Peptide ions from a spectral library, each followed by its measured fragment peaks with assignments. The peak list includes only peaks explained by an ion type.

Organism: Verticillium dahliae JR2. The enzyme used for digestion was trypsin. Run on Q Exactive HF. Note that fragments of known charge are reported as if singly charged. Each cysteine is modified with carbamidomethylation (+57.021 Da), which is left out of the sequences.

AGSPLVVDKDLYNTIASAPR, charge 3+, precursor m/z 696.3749
175.119, 8.50 <y1>
183.149, 18.48 <internal PL-CO>
187.145, 13.28 <internal TI-CO>
198.087, 4.76 <b3-H2O>
211.144, 20.70 <internal PL>
215.139, 6.20 <internal TI>
216.098, 7.45 <b3>
244.130, 5.12 <internal DK>
255.145, 12.13 <y2-NH3>
272.172, 8.44 <y2>
280.166, 11.14 <internal SPL-H2O>
298.175, 4.32 <internal SPL>
310.212, 10.70 <internal PLV>
343.208, 8.62 <y3>
398.240, 4.23 <a5>
426.237, 7.93 <b5>
430.241, 33.01 <y4>
501.279, 100.00 <y5>
525.305, 8.60 <b6>
614.364, 38.28 <y6>
715.411, 24.19 <y7>
732.386, 5.36 <y13²⁺>
781.913, 9.18 <y14²⁺>
829.452, 28.83 <y8>
982.513, 4.67 <b10>
992.516, 16.69 <y9>
1095.605, 5.55 <b11>
1105.599, 7.72 <y10>
1220.629, 9.97 <y11>
1445.732, 5.56 <y13-H2O>
1544.805, 5.95 <y14-H2O>
1661.886, 16.78 <y15>
Match confidence: secure

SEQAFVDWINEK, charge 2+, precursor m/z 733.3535
217.082, 37.35 <b2>
258.145, 35.51 <y2-H2O>
345.140, 42.83 <b3>
362.171, 26.39 <internal FVD>
390.199, 36.09 <y3>
398.163, 8.79 <b4-H2O>
416.177, 37.32 <b4>
503.280, 17.97 <y4>
563.248, 9.77 <b5>
689.363, 35.88 <y5>
804.388, 78.68 <y6>
903.455, 73.59 <y7>
1050.523, 100.00 <y8>
1121.559, 77.45 <y9>
1231.607, 35.20 <y10-H2O>
Match confidence: secure

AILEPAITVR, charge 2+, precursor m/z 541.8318
86.097, 41.26 <L/I immonium>
102.055, 1.35 <E immonium>
141.102, 2.78 <internal PA-CO>
157.134, 38.06 <a2>
158.092, 1.16 <y1-NH3>
169.097, 3.49 <internal PA>
173.129, 2.46 <internal TV-CO>
175.119, 9.40 <y1>
185.129, 34.72 <b2>
199.181, 1.26 <internal IL-CO>
201.124, 2.31 <internal TV>
215.139, 8.33 <internal IT>
227.176, 1.11 <internal IL>
243.134, 10.19 <internal LE>
282.182, 2.33 <internal PAI>
298.213, 11.38 <b3>
375.236, 3.76 <y3>
427.254, 1.28 <b4>
488.317, 3.12 <y4>
559.355, 2.53 <y5>
656.410, 100.00 <y6>
767.435, 1.16 <y7-H2O>
785.453, 17.30 <y7>
898.537, 23.52 <y8>
Match confidence: secure